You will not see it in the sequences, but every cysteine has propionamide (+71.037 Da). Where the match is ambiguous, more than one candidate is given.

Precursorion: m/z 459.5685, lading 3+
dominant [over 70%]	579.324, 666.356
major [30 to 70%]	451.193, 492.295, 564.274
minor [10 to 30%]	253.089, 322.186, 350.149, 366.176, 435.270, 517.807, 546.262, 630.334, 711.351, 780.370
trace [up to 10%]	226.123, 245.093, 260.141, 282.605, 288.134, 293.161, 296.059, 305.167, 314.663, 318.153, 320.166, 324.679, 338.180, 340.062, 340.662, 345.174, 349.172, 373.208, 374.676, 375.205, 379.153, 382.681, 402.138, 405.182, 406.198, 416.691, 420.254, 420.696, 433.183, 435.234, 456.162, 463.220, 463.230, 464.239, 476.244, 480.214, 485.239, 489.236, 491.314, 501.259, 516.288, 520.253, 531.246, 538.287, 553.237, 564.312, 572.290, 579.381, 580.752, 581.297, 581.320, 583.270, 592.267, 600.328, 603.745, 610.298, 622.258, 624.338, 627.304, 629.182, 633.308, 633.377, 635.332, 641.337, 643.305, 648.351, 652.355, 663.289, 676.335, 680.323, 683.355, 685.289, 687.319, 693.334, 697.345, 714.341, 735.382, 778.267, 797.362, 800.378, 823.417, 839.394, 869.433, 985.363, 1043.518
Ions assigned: 322.19 (y2), 435.27 (y3), 492.30 (y4), 579.32 (y5), 666.36 (y6), 451.19 (b4), 564.27 (b5), 711.35 (b6), 648.35 (y6-H2O), 324.68 (y6-H2O++), 581.30 (y10-NH3++), 318.15 (b3-H2O), 433.18 (b4-H2O), 546.26 (b5-H2O), 693.33 (b6-H2O), 780.37 (b7-H2O), 683.36 (a6), 345.17 (SSGL internal), 366.18 (HDL internal), 463.22 (DLFS internal), 463.23 (PHDL internal), 610.30 (PHDLF internal)
Best match: TPHDLFSSGLFR
Confidence in the match: 99%
Calculated mass: 1375.6884 Da; Intensity explained: 54%; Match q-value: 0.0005; From protein: Multiple epidermal growth factor-like domains protein 8 (MEGF8, Q7Z7M0); Location: 354-365; Organism: Homo sapiens; Residues the ladder does not order: T1-D4, F11-R12

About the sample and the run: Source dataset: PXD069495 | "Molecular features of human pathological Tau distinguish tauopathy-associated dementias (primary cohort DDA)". Sample origin: Homo sapiens. Conditions of this sample: material: cerebral cortex; clinical group: chronic traumatic encephalopathy; extract: sarkosyl-insoluble fraction. enzyme=trypsin. Data were collected on timsTOF Pro.